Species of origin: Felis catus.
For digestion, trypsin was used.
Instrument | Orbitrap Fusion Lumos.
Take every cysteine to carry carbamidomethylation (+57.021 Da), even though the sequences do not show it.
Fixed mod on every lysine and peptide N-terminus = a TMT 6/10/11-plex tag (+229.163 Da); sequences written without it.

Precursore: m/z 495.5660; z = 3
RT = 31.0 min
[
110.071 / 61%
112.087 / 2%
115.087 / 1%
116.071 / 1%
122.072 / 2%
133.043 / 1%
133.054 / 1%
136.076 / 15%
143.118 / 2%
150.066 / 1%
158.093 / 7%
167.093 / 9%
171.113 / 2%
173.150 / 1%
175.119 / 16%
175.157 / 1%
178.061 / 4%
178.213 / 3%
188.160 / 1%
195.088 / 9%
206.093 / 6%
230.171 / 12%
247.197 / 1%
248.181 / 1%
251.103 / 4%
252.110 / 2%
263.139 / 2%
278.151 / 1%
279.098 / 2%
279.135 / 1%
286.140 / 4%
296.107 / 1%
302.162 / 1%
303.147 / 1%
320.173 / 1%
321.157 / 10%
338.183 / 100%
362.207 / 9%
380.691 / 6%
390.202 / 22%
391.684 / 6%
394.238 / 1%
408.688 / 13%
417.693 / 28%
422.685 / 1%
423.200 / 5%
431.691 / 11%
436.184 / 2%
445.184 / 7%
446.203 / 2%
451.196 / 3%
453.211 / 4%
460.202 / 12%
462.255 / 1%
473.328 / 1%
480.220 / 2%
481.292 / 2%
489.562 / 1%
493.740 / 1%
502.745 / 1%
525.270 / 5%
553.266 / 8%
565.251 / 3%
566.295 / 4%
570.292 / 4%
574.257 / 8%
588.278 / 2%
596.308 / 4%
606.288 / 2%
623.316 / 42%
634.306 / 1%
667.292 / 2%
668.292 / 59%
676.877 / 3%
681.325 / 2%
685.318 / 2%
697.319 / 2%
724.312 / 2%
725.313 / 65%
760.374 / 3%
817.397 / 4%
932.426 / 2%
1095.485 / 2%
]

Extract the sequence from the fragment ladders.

Neutral mass 1483.676 Da (precursor m/z 495.5660, 3+).

y series, read from the C-terminus, starting from water plus a proton (19.018):
y1 175.119: +156.101 = R
y2 338.183: +163.064 = Y
y3 453.211: +115.028 = D
y4 566.295: +113.084 = L/I
y5 623.316: +57.021 = G
y6 760.374: +137.058 = H
y7 817.397: +57.023 = G
y8 932.426: +115.029 = D
y9 1095.485: +163.059 = Y
MH+ - last y ion: 389.20 = C(+57.02) with the terminal +229.16

b series, read from the N-terminus, beginning at a proton (1.007):
b1 390.202: +389.195 = C(+57.02) with the terminal +229.16
b2 553.266: +163.064 = Y
b3 668.292: +115.026 = D
b4 725.313: +57.021 = G

Matched to CYDGHGLDYR, 1483.672 Da calc. The ladders do not distinguish L from I.

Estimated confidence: near certain
Interpreted peaks: 110.071 is imm. H; 112.087 is imm. R-NH3; 133.043 is imm. C(cam); 136.076 is imm. Y; 143.118 is int GL-CO; 158.093 is y1-NH3; 167.093 is int GH-CO; 171.113 is int GL; 175.119 is y1; 195.088 is int GH; 230.171 is tag ion; 251.103 is int YD-CO; 252.110 is int GHG; 279.098 is int YD; 286.140 is int GLD; 320.173 is y2-H2O; 321.157 is y2-NH3; 338.183 is y2; 362.207 is a1; 380.691 is y6++; 390.202 is b1; 422.685 is b5-H2O++; 423.200 is int HGLD; 431.691 is b5++; 436.184 is y3-NH3; 451.196 is b6-H2O++; 453.211 is y3; 460.202 is b6++; 489.562 is precursor-H2O+++; 525.270 is a2; 553.266 is b2; 565.251 is b8-H2O++; 566.295 is y4; 574.257 is b8++; 606.288 is y5-NH3; 623.316 is y5; 668.292 is b3; 697.319 is a4; 725.313 is b4; 760.374 is y6; 817.397 is y7; 932.426 is y8; 1095.485 is y9